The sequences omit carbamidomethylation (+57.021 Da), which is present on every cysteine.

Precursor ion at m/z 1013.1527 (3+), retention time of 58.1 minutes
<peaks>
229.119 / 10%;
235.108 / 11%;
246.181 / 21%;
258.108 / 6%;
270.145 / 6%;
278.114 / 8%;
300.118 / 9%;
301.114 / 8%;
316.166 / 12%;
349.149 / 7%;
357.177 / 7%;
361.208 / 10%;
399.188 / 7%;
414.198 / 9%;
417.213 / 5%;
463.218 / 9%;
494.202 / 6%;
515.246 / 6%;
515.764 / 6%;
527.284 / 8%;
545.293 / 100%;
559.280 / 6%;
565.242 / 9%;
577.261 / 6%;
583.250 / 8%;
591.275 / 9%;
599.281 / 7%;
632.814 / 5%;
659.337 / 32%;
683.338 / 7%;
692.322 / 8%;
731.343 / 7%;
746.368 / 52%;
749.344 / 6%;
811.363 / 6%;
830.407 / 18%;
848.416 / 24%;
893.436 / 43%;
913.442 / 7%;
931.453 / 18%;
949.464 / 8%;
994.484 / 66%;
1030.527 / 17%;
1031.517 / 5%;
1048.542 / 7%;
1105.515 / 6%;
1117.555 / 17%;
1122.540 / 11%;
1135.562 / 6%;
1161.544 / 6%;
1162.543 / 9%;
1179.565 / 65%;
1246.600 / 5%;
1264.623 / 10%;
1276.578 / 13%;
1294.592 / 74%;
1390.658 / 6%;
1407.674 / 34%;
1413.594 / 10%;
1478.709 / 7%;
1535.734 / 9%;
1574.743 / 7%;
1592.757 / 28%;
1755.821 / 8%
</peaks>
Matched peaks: 229.119 int. VE; 235.108 b2; 246.181 y2; 258.108 int. EQ; 278.114 int. YGG; 300.118 int. PSD; 301.114 int. DGQ; 316.166 b3-H2O; 349.149 int. FSN; 357.177 int. VEQ; 361.208 y3; 399.188 int. PSDV; 414.198 int. LDGQ; 463.218 b4; 527.284 y5-H2O; 545.293 y5; 591.275 b5; 659.337 y6; 692.322 b6; 731.343 b7-H2O; 746.368 y7; 749.344 b7; 830.407 b8-H2O; 848.416 b8; 893.436 y8; 931.453 b9-H2O; 949.464 b9; 994.484 y9; 1030.527 b10-H2O; 1105.515 y10-NH3; 1117.555 b11-H2O; 1122.540 y10; 1135.562 b11; 1161.544 y11-H2O; 1162.543 y11-NH3; 1179.565 y11; 1264.623 b12-H2O; 1276.578 y12-H2O; 1294.592 y12; 1390.658 y13-NH3; 1407.674 y13; 1478.709 y14; 1535.734 y15; 1574.743 y16-H2O; 1592.757 y16; 1755.821 y17
Possible identities: {"FSVEQTGVTVSFYGGALDGQTFSNPSDVK": "99%"}
Error: +0.3 ppm
Share of listed intensity explained: 88%
From protein: Photosystem II CP47 reaction center protein (psbB, P05429)
Organism: Synechocystis sp.
Precursor neutral mass: 3036.436 Da

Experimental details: The biological source of the sample is Synechocystis sp. PCC 6803 substr. GT-I. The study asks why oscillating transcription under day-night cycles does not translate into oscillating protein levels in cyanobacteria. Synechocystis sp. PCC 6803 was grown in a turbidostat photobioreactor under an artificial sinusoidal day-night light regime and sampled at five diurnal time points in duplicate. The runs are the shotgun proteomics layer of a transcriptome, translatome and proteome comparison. Sample details: strain: PCC 6803 substrain GT-I; material: cells; medium: BG-11; setting: turbidostat photobioreactor, artificial day-night light regime, 7% CO2. The protease here was trypsin. Instrument: Q Exactive HF, HCD.